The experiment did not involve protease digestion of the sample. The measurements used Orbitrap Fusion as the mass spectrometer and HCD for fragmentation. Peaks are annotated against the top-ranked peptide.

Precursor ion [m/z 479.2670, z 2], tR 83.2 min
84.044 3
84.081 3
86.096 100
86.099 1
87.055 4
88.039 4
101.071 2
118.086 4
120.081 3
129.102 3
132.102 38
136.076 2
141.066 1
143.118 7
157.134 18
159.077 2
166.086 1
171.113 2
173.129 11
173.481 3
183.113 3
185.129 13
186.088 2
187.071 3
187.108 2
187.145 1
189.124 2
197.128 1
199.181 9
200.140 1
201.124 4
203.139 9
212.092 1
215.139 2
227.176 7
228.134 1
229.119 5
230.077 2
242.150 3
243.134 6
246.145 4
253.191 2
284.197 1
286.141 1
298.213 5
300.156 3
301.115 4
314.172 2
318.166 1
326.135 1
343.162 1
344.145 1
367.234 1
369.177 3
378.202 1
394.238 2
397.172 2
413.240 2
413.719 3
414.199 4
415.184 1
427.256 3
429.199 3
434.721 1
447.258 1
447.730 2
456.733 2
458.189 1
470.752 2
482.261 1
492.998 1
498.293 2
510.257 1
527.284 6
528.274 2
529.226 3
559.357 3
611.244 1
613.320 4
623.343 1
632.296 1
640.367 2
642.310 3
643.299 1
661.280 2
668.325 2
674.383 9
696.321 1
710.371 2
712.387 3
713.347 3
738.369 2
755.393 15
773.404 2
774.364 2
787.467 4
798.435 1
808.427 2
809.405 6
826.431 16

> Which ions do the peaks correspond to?
132.102: y(1); 203.139: y(2); 318.166: y(3); 227.176: b(2); 298.213: b(3); 527.284: b(5); 640.367: b(6); 755.393: b(7); 826.431: b(8); 185.129: y(2)-H2O; 300.156: y(3)-H2O; 413.240: y(4)-H2O; 642.310: y(6)-H2O; 643.299: y(6)-NH3; 713.347: y(7)-H2O; 510.257: b(5)-NH3; 623.343: b(6)-NH3; 738.369: b(7)-NH3; 808.427: b(8)-H2O; 809.405: b(8)-NH3; 199.181: a(2); 798.435: a(8); 470.752: p-NH3²⁺; 159.077: internal DA-CO; 186.088: internal AN; 187.071: internal DA; 201.124: internal DL-CO; 229.119: internal DL; 230.077: internal ND; 301.115: internal AND; 343.162: internal NDL; 344.145: internal DLD; 414.199: internal LAND; 415.184: internal DLDA; 458.189: internal NDLD; 86.096: imm(L/I); 87.055: imm(N); 88.039: imm(D)

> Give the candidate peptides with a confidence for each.
ILANDLDAL [99%]

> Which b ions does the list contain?
b2, b3, b5, b6, b7 and b8.

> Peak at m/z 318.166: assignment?
The signal at m/z 318.166 is annotated y(3): the last 3 residues (DAL), charge 1+.